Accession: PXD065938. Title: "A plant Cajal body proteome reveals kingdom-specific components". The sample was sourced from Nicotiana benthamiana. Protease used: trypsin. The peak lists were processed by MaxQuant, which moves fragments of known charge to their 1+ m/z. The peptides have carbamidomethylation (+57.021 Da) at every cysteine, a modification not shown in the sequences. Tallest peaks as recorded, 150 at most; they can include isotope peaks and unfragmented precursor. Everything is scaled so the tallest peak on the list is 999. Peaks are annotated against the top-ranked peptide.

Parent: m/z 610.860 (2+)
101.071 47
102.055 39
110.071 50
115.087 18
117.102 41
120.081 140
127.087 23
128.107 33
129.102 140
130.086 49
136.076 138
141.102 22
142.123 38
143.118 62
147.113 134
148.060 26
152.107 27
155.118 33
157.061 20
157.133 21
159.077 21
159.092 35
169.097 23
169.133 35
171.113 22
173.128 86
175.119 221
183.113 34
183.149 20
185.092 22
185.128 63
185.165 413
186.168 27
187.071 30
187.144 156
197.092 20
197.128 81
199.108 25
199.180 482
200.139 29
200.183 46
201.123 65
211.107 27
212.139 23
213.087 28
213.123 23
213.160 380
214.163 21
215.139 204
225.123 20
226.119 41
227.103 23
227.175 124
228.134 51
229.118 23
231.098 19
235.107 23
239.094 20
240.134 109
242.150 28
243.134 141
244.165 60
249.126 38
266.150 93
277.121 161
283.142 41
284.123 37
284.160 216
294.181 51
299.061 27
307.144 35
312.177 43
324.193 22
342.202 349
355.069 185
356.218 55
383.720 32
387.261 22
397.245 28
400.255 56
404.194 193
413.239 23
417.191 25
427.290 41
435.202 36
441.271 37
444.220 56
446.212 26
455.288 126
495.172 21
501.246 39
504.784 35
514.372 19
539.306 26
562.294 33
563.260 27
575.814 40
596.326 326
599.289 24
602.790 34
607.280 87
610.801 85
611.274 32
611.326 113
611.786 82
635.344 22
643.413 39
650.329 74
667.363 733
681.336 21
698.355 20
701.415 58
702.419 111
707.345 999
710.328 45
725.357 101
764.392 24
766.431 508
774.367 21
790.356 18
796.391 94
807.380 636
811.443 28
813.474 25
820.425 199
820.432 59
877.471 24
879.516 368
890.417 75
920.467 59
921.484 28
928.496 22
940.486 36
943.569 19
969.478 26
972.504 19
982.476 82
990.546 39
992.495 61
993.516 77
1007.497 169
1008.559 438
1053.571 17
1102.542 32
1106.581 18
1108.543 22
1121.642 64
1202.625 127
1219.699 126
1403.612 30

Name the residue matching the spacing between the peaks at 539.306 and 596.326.
The spacing of 57.020 matches glycine (G), whose residue mass is 57.021.

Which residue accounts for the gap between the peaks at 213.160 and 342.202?
A difference of 129.042 is observed; it matches glutamate (E), residue mass 129.043.

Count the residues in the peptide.
11 residues.

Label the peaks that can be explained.
102.055 [Imm-E]; 110.071 [Imm-H]; 175.119 [y1]; 185.165 [a2]; 186.168 [a2 isotope]; 213.160 [b2]; 214.163 [b2 isotope]; 228.134 [VAG internal]; 312.177 [y2]; 324.193 [b3-18]; 342.202 [b3]; 356.218 [LEL internal]; 383.720 [y7(2+)]; 413.239 [ELVA internal]; 427.290 [a4]; 455.288 [b4]; 504.784 [y9(2+)]; 539.306 [y4]; 596.326 [y5]; 667.363 [y6]; 766.431 [y7]; 879.516 [y8]; 990.546 [y9-18]; 1008.559 [y9]; 1121.642 [y10]

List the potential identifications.
VLELVAGNIHR (almost certain)